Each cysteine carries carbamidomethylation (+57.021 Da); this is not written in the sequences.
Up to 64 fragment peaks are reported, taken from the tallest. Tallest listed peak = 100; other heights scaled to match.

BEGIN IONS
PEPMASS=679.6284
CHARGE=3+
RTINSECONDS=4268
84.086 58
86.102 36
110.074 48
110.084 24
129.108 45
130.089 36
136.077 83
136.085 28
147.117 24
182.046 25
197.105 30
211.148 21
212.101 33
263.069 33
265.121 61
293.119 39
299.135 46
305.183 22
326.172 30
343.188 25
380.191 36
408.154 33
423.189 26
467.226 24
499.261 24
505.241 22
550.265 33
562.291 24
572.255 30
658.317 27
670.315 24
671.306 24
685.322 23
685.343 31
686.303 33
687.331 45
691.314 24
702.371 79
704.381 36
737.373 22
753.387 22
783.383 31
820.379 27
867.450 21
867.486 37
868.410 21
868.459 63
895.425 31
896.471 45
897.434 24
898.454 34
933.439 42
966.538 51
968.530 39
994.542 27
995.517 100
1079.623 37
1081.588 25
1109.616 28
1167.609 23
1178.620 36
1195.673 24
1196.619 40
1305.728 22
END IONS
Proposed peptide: YEDM[+15.9949]PIDSHLEEGQETK (0.90)
Modifications: oxidation on M4
Intensity explained: 15%
Backbone bonds with an ion: 4 of 16
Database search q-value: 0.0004
Precursor neutral mass: 2035.863 Da
Residues whose order the peaks leave open: Y1-H9, G13-K17
Fragment ions:
136.077 → imm(Y)
265.121 → a2
110.074 → imm(H)
933.439 → y8
820.379 → y7
691.314 → y6
467.226 → y8++
562.291 → y5

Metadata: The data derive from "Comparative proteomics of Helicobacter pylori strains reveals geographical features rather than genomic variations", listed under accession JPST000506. Recorded for this sample: organism: Helicobacter pylori. Proteins were digested with trypsin.